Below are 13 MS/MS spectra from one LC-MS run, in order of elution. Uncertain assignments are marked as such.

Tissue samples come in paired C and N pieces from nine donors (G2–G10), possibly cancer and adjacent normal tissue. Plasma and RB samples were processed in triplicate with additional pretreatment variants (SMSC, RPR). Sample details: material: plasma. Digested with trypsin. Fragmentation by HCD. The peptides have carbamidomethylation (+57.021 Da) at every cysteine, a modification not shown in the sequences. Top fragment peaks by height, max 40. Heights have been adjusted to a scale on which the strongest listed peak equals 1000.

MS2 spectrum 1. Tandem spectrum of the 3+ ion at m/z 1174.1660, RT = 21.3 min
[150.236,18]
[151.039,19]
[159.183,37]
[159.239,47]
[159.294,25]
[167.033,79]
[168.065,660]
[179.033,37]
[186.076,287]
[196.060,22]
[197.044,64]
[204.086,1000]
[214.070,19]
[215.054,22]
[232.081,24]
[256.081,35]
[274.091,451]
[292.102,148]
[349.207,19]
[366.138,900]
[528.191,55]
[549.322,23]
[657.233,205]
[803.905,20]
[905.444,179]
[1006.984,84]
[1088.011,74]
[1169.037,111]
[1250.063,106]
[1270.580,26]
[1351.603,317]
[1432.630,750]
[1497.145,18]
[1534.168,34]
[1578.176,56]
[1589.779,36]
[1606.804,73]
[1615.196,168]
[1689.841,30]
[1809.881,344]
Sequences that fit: none found

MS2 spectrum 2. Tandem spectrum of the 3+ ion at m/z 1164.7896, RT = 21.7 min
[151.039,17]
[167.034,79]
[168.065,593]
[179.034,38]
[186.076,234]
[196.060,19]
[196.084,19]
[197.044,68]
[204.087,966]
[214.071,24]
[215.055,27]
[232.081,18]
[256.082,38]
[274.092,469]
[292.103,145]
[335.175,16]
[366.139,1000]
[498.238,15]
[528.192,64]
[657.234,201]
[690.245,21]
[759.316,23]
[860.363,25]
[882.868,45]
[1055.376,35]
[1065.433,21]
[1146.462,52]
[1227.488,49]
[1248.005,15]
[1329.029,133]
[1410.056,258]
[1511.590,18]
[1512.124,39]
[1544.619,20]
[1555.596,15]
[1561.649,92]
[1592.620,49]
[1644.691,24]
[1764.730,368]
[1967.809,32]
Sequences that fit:
1. ISEENETTCYMGK carrying about 1931 Da of N-glycan of unsettled composition (90%)
Peak identities: y3 +MGK = 335.175, y4 +Y = 498.238, y6 +TC = 759.316, y7 +T = 860.363, b10 = 1227.488, oxonium HexNAc-2H2O = 168.065, oxonium HexNAc-H2O = 186.076, oxonium HexNAc = 204.087, oxonium HexHexNAc = 366.139, oxonium Hex2HexNAc = 528.192, Y1(2+) = 882.868, Y3(2+) = 1065.433, Y4(2+) = 1146.462, Y0 = 1561.649, Y1 = 1764.730, Y2 = 1967.809

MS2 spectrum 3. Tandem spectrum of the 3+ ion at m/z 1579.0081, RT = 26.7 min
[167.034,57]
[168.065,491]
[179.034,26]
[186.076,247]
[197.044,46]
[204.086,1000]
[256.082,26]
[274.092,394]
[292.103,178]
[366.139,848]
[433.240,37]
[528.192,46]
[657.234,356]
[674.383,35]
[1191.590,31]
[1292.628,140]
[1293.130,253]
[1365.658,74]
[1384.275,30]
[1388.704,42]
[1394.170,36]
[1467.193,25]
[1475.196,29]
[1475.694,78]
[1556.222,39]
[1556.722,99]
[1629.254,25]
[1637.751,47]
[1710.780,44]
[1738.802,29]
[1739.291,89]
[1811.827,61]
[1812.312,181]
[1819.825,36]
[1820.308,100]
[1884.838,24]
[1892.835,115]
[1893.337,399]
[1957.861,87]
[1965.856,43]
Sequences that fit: unknown

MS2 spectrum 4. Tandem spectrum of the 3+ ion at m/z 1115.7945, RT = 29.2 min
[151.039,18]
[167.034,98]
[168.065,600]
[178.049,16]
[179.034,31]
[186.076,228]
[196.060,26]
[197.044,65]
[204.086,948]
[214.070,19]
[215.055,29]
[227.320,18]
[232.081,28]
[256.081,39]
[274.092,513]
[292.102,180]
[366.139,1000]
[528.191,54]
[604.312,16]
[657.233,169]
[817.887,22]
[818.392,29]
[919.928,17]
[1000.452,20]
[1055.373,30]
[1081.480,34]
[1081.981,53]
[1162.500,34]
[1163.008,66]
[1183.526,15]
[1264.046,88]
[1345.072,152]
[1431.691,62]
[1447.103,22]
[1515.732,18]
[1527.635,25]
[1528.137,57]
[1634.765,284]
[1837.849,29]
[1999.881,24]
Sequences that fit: unidentified

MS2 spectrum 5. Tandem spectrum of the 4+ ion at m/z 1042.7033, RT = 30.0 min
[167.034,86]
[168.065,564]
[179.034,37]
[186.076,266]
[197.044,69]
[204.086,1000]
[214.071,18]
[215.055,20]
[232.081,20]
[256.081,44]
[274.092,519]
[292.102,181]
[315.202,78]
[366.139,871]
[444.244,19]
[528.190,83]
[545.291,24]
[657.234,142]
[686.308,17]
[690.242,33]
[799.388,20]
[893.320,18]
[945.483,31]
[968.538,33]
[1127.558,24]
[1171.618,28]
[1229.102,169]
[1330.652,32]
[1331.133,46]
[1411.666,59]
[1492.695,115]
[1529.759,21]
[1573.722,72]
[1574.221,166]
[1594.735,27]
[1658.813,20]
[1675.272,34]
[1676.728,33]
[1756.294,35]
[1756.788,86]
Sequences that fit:
1. ADGTVNQIEGEATPVN(HexNAc4Hex5NeuAc1)LTEPAK (90%)
Modified residues: an N-glycan of composition HexNAc4Hex5NeuAc1 on N16
Matched intensity: 86%
Peak identities: y3 +PAK = 315.202, y4 +E = 444.244, y5 +T = 545.291, y9 = 968.538, b7 = 686.308, b8 +I = 799.388, oxonium HexNAc-2H2O = 168.065, oxonium HexNAc-H2O = 186.076, oxonium HexNAc = 204.086, oxonium NeuAc-H2O = 274.092, oxonium NeuAc = 292.102, oxonium HexHexNAc = 366.139, oxonium Hex2HexNAc = 528.190, oxonium HexHexNAcNeuAc = 657.234, Y0(2+) = 1127.558, Y1(2+) = 1229.102, Y3(2+) = 1411.666, Y4(2+) = 1492.695, Y5(2+) = 1573.722, Y5(2+) iso1 = 1574.221

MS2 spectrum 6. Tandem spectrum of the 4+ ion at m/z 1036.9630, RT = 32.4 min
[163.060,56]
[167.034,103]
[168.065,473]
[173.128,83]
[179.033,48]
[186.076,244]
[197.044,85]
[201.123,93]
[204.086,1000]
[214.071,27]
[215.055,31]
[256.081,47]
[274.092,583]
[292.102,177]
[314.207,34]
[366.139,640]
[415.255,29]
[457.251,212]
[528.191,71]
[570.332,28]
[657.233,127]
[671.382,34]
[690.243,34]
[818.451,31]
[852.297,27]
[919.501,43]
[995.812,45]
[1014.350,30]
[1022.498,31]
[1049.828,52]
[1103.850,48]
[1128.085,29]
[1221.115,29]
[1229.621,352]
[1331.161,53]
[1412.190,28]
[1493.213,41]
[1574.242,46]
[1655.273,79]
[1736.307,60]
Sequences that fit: unidentified

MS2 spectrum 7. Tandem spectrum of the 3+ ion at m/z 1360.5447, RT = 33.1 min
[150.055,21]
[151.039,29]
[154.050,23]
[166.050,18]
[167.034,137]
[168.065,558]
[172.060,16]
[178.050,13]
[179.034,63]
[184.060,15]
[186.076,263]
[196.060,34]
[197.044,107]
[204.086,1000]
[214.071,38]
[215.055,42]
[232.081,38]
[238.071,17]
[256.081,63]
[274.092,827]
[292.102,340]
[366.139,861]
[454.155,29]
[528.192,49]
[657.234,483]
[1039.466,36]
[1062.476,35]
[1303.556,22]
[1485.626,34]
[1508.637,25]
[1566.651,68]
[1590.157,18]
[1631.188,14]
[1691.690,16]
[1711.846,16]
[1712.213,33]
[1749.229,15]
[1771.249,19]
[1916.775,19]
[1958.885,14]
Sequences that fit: unknown

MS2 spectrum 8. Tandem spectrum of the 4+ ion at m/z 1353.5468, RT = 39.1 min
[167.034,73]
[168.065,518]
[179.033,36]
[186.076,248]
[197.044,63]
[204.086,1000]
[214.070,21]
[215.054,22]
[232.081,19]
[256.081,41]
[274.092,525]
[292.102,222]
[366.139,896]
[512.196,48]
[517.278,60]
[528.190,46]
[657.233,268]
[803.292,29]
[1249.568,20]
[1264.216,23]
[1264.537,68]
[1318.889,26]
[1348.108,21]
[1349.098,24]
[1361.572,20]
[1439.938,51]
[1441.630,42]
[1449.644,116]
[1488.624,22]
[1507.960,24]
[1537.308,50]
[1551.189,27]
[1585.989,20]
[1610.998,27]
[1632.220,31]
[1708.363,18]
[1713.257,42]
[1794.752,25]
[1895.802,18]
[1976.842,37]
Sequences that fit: no reliable match

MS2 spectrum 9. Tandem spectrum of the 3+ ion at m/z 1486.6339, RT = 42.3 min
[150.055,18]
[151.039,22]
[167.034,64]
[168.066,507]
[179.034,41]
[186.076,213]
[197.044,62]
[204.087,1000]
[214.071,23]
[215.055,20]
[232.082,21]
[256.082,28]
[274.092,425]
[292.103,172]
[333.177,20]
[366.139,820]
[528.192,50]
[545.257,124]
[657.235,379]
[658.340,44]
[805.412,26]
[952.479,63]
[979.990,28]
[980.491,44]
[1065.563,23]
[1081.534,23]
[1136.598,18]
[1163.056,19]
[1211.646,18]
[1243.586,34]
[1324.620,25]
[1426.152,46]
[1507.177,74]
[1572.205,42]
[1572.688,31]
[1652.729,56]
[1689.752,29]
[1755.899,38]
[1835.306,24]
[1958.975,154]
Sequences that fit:
1. YLGNATAIFFLPDEGK plus an N-glycan near 2702 Da; its composition is open (90%)
Peak identities: y3 +EGK = 333.177, y5 +PD = 545.257, y6 +L = 658.340, y7 +F = 805.412, y8 +F = 952.479, y9 +I = 1065.563, y10 +A = 1136.598, b11 = 1211.646, b10-NH3 = 1081.534, oxonium HexNAc-2H2O = 168.066, oxonium HexNAc-H2O = 186.076, oxonium HexNAc = 204.087, oxonium HexHexNAc = 366.139, oxonium Hex2HexNAc = 528.192, Y1(2+) = 979.990, Y4(2+) = 1243.586, Y5(2+) = 1324.620, Y0 = 1755.899, Y1 = 1958.975, Y1(2+) iso1 = 980.491

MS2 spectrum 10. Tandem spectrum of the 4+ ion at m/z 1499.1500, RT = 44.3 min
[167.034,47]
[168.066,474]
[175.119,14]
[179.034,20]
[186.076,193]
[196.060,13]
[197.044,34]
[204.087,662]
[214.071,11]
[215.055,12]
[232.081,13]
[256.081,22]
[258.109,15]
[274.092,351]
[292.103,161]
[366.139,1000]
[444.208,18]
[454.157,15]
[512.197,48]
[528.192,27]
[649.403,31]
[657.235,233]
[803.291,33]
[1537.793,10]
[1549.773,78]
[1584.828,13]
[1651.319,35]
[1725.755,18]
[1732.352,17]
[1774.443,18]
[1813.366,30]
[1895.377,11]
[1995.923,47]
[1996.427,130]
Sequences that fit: unidentified

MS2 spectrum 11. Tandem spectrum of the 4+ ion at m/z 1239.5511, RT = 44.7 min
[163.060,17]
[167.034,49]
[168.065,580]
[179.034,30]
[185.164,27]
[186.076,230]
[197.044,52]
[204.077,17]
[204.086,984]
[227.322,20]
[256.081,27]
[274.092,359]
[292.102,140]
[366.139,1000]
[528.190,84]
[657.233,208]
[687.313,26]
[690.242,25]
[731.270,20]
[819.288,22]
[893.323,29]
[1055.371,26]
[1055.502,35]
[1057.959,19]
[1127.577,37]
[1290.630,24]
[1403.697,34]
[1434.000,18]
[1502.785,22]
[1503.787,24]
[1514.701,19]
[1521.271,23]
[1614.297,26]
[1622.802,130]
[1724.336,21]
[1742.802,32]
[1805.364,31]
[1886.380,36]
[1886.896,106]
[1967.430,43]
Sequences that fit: no reliable match

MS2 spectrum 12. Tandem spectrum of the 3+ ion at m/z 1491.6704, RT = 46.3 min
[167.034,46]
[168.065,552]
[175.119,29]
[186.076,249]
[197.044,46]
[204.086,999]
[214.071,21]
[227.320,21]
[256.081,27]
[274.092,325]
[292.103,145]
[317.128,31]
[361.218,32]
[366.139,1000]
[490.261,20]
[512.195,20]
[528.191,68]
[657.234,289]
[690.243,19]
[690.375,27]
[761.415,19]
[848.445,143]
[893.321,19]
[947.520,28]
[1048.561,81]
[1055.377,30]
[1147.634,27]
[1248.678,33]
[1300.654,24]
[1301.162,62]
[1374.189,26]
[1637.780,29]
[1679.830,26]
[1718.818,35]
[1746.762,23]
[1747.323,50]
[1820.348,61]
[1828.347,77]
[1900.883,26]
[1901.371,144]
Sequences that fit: unassigned

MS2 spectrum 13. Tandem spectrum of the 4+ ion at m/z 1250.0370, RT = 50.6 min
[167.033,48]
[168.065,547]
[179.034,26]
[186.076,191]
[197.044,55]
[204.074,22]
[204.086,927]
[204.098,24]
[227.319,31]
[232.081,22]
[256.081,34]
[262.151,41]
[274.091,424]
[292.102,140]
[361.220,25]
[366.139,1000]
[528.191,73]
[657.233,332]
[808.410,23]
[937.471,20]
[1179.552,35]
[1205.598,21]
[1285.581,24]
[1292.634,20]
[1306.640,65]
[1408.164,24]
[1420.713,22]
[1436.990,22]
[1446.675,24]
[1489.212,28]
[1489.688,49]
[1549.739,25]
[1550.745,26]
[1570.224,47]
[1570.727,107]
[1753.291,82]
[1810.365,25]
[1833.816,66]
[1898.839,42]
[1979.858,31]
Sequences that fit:
1. MLNTSSLLEQLNEQFNWVSR carrying about 2588 Da of N-glycan of unsettled composition (90%)
Peak identities: y2 +SR = 262.151, y3 +V = 361.220, y6 +FNW = 808.410, y9 +NEQ = 1179.552, y10 +L = 1292.634, y12 +EQ = 1549.739, oxonium HexNAc-2H2O = 168.065, oxonium HexNAc-H2O = 186.076, oxonium HexNAc = 204.086, oxonium HexHexNAc = 366.139, oxonium Hex2HexNAc = 528.191, Y1(2+) = 1306.640, Y2(2+) = 1408.164, Y3(2+) = 1489.212, Y4(2+) = 1570.224, y12 iso1 = 1550.745, Y4(2+) iso1 = 1570.727